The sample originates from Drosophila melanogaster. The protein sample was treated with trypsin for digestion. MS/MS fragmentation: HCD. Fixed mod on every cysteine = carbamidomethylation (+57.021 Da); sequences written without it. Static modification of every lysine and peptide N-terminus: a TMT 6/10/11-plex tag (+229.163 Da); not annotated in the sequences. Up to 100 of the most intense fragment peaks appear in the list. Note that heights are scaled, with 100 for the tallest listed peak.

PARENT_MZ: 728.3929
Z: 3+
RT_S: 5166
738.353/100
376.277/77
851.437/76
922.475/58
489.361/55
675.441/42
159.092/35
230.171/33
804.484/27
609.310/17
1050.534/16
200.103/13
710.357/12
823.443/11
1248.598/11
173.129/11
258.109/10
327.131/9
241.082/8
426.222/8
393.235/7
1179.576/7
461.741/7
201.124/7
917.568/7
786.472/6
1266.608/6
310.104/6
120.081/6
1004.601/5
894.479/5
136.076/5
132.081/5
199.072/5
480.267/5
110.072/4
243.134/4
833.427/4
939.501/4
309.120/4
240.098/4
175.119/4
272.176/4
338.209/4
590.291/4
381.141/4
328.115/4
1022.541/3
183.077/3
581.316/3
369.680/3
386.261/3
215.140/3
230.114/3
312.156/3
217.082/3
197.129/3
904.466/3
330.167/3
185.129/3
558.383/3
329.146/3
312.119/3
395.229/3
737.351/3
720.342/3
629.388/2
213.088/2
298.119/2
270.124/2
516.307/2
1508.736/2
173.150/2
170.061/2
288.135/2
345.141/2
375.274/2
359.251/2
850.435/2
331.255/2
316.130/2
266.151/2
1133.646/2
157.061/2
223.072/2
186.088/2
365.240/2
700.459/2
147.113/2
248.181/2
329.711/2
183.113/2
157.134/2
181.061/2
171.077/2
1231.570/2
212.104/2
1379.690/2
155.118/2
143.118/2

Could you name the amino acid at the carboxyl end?
K (lysine).

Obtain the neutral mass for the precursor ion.
Applying (m/z − 1.00728) × 3 yields 2182.157 Da.

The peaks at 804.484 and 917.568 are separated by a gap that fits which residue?
For a gap of 113.084, the match is leucine or isoleucine (L/I), with residue mass 113.084.

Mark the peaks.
[(376.277, "y1"), (489.361, "y2"), (675.441, "y3"), (804.484, "y4"), (917.568, "y5"), (1004.601, "y6"), (1133.646, "y7"), (393.235, "b1"), (480.267, "b2"), (609.310, "b3"), (738.353, "b4"), (851.437, "b5"), (922.475, "b6"), (1050.534, "b7"), (1179.576, "b8"), (1266.608, "b9"), (1379.690, "b10"), (1508.736, "b11"), (359.251, "y1-17"), (329.711, "y3-17^2+"), (786.472, "y4-18"), (720.342, "b4-18"), (833.427, "b5-18"), (904.466, "b6-18"), (1248.598, "b9-18"), (365.240, "a1"), (581.316, "a3"), (710.357, "a4"), (823.443, "a5"), (894.479, "a6"), (1022.541, "a7"), (157.134, "LA-28 internal"), (173.129, "SL-28 internal"), (183.113, "SL-18 internal"), (185.129, "LA internal"), (199.072, "SE-18 internal"), (200.103, "AQ internal"), (201.124, "SL internal"), (215.140, "EL-28 internal"), (217.082, "SE internal"), (230.114, "QE-28 internal"), (240.098, "QE-18 internal"), (243.134, "EL internal"), (258.109, "QE internal"), (288.135, "EW-28 internal"), (298.119, "EW-18 internal"), (312.156, "ESL-18 internal"), (316.130, "EW internal"), (327.131, "QES-18 internal"), (329.146, "AQE internal"), (330.167, "ESL internal"), (345.141, "QES internal"), (136.076, "imm Y"), (159.092, "imm W"), (230.171, "whole tag")]

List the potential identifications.
YSEELAQESLEWIK
Assignment confidence: firm, 99%

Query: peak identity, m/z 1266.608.
The ion at m/z 1266.608 is b9, corresponding to the first 9 residues (YSEELAQES), charge 1+.

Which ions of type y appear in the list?
y1, y2, y3, y4, y5, y6 and y7.

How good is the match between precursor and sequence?
The calculated value is m/z 728.3927, and the resulting error is +0.2 ppm.